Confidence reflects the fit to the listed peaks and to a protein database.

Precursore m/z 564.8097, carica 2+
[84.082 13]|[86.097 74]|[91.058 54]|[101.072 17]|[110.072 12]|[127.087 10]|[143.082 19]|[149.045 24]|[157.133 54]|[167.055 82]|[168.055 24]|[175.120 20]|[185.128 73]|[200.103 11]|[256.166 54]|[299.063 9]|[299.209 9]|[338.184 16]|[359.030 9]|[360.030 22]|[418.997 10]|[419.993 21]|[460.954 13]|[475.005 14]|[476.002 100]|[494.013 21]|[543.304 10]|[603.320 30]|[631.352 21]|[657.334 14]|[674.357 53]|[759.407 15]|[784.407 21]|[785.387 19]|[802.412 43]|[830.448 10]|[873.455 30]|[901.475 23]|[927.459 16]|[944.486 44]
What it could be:
1) IAAAQAEK(carb)QR, fairly high
Modified residues: carbamylation on K8
Share of listed intensity explained: 52%
Cleavages seen: 6 of 9
Precursor neutral mass: 1127.605 Da
Residues whose order the peaks leave open: I1-A2, E7-Q9
Peak assignments:
86.097	imm L/I
101.072	imm Q
143.082	internal AA
157.133	a2
175.120	y1
185.128	b2
200.103	internal AQ
256.166	b3
603.320	y4
657.334	y5-NH3
674.357	y5
784.407	y6-H2O
785.387	y6-NH3
802.412	y6
873.455	y7
927.459	y8-NH3
944.486	y8

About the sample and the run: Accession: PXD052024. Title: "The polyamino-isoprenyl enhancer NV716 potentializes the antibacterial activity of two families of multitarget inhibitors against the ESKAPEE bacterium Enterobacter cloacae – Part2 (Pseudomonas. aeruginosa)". Biological source: Pseudomonas aeruginosa BWHPSA046. Sample conditions: strain: PAO1; material: total cell lysate; extract: streptavidin enrichment of desthiobiotin-clicked proteins. The peptides result from digestion with trypsin. The instrument was Q Exactive Plus. Fragment peaks have been charge-reduced to 1+ wherever their charge could be determined.